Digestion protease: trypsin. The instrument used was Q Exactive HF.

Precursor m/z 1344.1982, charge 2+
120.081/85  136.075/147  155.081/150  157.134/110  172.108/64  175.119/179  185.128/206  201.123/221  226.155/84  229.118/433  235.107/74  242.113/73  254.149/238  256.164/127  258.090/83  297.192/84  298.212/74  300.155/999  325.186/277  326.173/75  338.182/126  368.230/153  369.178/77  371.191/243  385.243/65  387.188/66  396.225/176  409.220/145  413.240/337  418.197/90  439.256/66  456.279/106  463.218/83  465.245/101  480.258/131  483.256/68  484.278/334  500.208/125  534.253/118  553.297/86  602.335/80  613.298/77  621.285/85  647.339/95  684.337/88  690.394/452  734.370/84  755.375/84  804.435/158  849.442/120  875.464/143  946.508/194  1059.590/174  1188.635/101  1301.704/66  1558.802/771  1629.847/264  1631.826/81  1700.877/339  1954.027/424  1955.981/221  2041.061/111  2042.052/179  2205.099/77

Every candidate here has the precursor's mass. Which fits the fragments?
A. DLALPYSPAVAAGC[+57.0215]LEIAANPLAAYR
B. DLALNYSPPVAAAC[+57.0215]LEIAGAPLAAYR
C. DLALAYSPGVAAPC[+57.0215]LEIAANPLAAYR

Best fit: C
Tally of matched b and y ions: 14 for A, 8 for B and 22 for C.

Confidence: 99%
Fragment assignments:
mz,ion
175.12,y(1) +R
338.18,y(2) +Y
409.22,y(3) +A
480.26,y(4) +A
690.39,y(6) +PL
804.44,y(7) +N
875.46,y(8) +A
946.51,y(9) +A
1059.59,y(10) +I
1188.64,y(11) +E
1301.70,y(12) +L
1558.80,y(14) +PC[+57.0215]
1629.85,y(15) +A
1700.88,y(16) +A
1954.03,y(19) +PGV
2041.06,y(20) +S
229.12,b(2) +DL
300.16,b(3) +A
413.24,b(4) +L
484.28,b(5) +A
647.34,b(6) +Y
734.37,b(7) +S
201.12,a(2)
385.24,a(4)
456.28,a(5)
155.08,int(PG)
157.13,int(LA-CO)
185.13,int(LA)
235.11,int(AY)
242.11,int(SPG)
254.15,int(PGV)
256.16,int(ALA)
258.09,int(PC[+57.0215])
298.21,int(LAL)
325.19,int(NPL)
396.23,int(ANPL)
613.30,int(PC[+57.0215]LEI)
684.34,int(PC[+57.0215]LEIA)
136.08,imm Y
2042.05,y(20) 13C